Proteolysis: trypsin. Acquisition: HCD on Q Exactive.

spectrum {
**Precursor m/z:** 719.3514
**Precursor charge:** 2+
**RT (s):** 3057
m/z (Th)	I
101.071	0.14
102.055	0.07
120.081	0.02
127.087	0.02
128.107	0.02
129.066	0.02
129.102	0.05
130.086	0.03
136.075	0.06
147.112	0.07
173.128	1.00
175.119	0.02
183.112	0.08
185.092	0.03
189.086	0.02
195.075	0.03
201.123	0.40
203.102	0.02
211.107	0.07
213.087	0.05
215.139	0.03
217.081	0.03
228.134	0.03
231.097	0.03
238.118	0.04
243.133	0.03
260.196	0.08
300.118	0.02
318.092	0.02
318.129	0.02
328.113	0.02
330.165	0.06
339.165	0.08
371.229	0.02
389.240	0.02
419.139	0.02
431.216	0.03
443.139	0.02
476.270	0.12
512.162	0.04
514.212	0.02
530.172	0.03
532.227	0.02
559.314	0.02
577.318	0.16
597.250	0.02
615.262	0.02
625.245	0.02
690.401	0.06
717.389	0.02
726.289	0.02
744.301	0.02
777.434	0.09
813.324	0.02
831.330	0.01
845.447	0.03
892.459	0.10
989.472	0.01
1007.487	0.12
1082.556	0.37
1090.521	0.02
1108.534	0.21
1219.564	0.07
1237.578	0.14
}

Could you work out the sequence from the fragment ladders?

The precursor's neutral mass is 1436.688 Da, given m/z 719.3514 and charge 2+.

The y-ion series, read from the C-terminus, with a start of 19.018 (water plus a proton):
y1 147.112: +128.094 = K
y2 260.196: +113.084 = L/I
y3 389.240: +129.044 = E
y4 476.270: +87.030 = S
y5 577.318: +101.048 = T
y6 690.401: +113.083 = L/I
y7 777.434: +87.033 = S
y8 892.459: +115.025 = D
y9 1007.487: +115.028 = D
y10 1108.534: +101.047 = T
y11 1237.578: +129.044 = E
Last y -> MH+ (whole peptide): 200.12 = a mass that would fit L/I + S, or T + V

From the N-terminus, the b series, with one proton (1.007) as its origin:
b2 201.123: +200.116 = a mass that would fit L/I + S, or T + V
b3 330.165: +129.042 = E
b4 431.216: +101.051 = T

These singly charged ions give only part of the sequence: <gap 200.116>ETDDSLTSELK. L = Leu or Ile.

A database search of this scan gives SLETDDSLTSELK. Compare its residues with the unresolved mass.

SL accounts for the 200.116 gap (calc. 200.116).
Calculated mass 1436.688 Da; observed 1436.688 Da.

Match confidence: 0.99
Marked peaks:
| m/z | ion |
|---|---|
| 147.112 | y1 |
| 260.196 | y2 |
| 389.240 | y3 |
| 476.270 | y4 |
| 577.318 | y5 |
| 690.401 | y6 |
| 777.434 | y7 |
| 892.459 | y8 |
| 1007.487 | y9 |
| 1108.534 | y10 |
| 1237.578 | y11 |
| 201.123 | b2 |
| 330.165 | b3 |
| 431.216 | b4 |
| 129.102 | y1-18 |
| 130.086 | y1-17 |
| 371.229 | y3-18 |
| 989.472 | y9-18 |
| 1090.521 | y10-18 |
| 1219.564 | y11-18 |
| 183.112 | b2-18 |
| 173.128 | a2 |
| 189.086 | TS internal |
| 203.102 | ET-28 internal |
| 213.087 | ET-18 internal |
| 215.139 | LT internal |
| 217.081 | TD internal |
| 231.097 | ET internal |
| 243.133 | LE internal |
| 300.118 | TSE-18 internal |
| 318.092 | DDS internal |
| 318.129 | TSE internal |
| 419.139 | TDDS internal |
| 102.055 | imm E |